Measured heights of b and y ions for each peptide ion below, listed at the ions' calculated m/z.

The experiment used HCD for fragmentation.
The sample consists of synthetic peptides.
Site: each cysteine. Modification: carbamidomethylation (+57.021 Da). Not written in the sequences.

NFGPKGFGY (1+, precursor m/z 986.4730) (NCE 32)
(239.1026 8) <y2>|(262.1186 35) <b2>|(319.1401 20) <b3>
(416.1928 9) <b4>|(544.2878 40) <b5>|(571.2875 23) <y5>
(601.3093 44) <b6>|(668.3402 99) <y6>|(725.3617 100) <y7>
(748.3777 52) <b7>|(872.4301 32) <y8>

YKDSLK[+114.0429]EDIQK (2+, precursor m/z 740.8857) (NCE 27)
(147.1128 18) <y1>|(275.1714 13) <y2>|(292.1656 28) <b2>
(388.2554 13) <y3>|(407.1925 15) <b3>|(503.2824 12) <y4>
(607.3086 12) <b5>|(632.3250 19) <y5>|(659.3541 37) <y10++>
(667.8329 10) <b10++>|(849.4465 15) <b6>|(874.4629 30) <y6>
(978.4891 11) <b7>|(987.5469 12) <y7>|(1074.5790 33) <y8>
(1093.5160 22) <b8>|(1189.6060 100) <y9>|(1206.6001 25) <b9>
(1334.6587 21) <b10>

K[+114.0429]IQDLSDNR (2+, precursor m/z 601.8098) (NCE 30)
(175.1190 2) <y1>|(289.1619 34) <y2>|(356.2292 19) <b2>
(404.1888 4) <y3>|(484.2878 10) <b3>|(491.2209 19) <y4>
(599.3148 5) <b4>|(604.3049 22) <y5>|(712.3988 7) <b5>
(719.3318 36) <y6>|(799.4308 1) <b6>|(847.3904 100) <y7>
(914.4578 6) <b7>|(960.4745 21) <y8>

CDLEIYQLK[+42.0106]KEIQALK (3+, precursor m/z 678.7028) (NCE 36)
(147.1128 28) <y1>|(260.1969 21) <y2>|(276.0649 100) <b2>
(331.2340 16) <y3>|(389.1489 42) <b3>|(459.2926 15) <y4>
(500.3135 4) <y8++>|(518.1915 20) <b4>|(556.8555 9) <y9++>
(572.3766 16) <y5>|(620.8848 7) <y10++>|(631.2756 7) <b5>
(701.4192 22) <y6>|(702.4165 40) <y11++>|(758.9585 18) <y12++>
(823.4798 12) <y13++>|(829.5142 41) <y7>|(880.0219 11) <y14++>
(999.6197 40) <y8>|(1112.7037 34) <y9>|(1240.7623 14) <y10>
(1403.8257 11) <y11>

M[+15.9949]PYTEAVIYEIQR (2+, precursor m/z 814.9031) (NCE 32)
(175.1190 17) <y1>|(245.0954 33) <b2>|(303.1775 9) <y2>
(408.1588 32) <b3>|(416.2616 21) <y3>|(509.2065 8) <b4>
(545.3042 18) <y4>|(638.2490 5) <b5>|(708.3675 63) <y5>
(741.3854 6) <y12++>|(808.3546 6) <b7>|(821.4516 91) <y6>
(920.5200 67) <y7>|(991.5571 75) <y8>|(1120.5997 67) <y9>
(1221.6473 100) <y10>|(1384.7107 42) <y11>|(1481.7634 15) <y12>

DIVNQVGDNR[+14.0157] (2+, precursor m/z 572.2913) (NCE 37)
(189.1346 35) <y1>|(229.1183 78) <b2>|(303.1775 100) <y2>
(328.1867 11) <b3>|(351.6801 2) <y6++>|(418.2045 5) <y3>
(442.2296 5) <b4>|(475.2259 76) <y4>|(570.2882 4) <b5>
(574.2944 62) <y5>|(702.3529 22) <y6>|(816.3959 56) <y7>
(915.4643 21) <y8>

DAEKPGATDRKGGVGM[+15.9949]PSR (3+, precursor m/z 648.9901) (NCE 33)
(175.1190 2) <y1>|(187.0713 11) <b2>|(316.1139 6) <b3>
(444.2089 1) <b4>|(530.7877 6) <y10++>|(638.8250 1) <y12++>
(702.8542 7) <y14++>|(751.3806 100) <y15++>|(815.4281 4) <y16++>
(879.9494 2) <y17++>

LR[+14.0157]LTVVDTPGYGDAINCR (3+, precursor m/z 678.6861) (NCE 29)
(175.1190 2) <y1>|(335.1496 4) <y2>|(348.7420 1) <b6++>
(406.2554 3) <b7++>|(449.1925 23) <y3>|(456.7793 10) <b8++>
(484.7164 5) <y8++>|(498.3398 3) <b4>|(533.8164 3) <b10++>
(561.7535 100) <y10++>|(597.4083 15) <b5>|(612.2773 6) <y11++>
(615.3481 3) <b11++>|(633.3137 32) <y5>|(643.8588 1) <b12++>
(696.4767 17) <b6>|(736.8908 2) <b14++>|(748.3406 21) <y6>
(805.3621 82) <y7>|(811.5036 56) <b7>|(912.5513 69) <b8>
(968.4254 21) <y8>|(1025.4469 32) <y9>|(1066.6255 22) <b10>
(1122.4996 35) <y10>|(1229.6888 1) <b11>

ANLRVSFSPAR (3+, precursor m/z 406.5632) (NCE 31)
(172.1080 4) <y3++>|(175.1190 5) <y1>|(186.0873 5) <b2>
(215.6241 31) <y4++>|(246.1561 3) <y2>|(343.2088 18) <y3>
(430.2408 100) <y4>|(438.2403 3) <b8++>|(455.2725 9) <b4>
(460.2591 6) <y8++>|(516.8011 34) <y9++>|(554.3409 3) <b5>
(573.8226 38) <y10++>|(577.3093 8) <y5>|(641.3729 27) <b6>
(664.3413 7) <y6>|(763.4097 5) <y7>|(788.4413 5) <b7>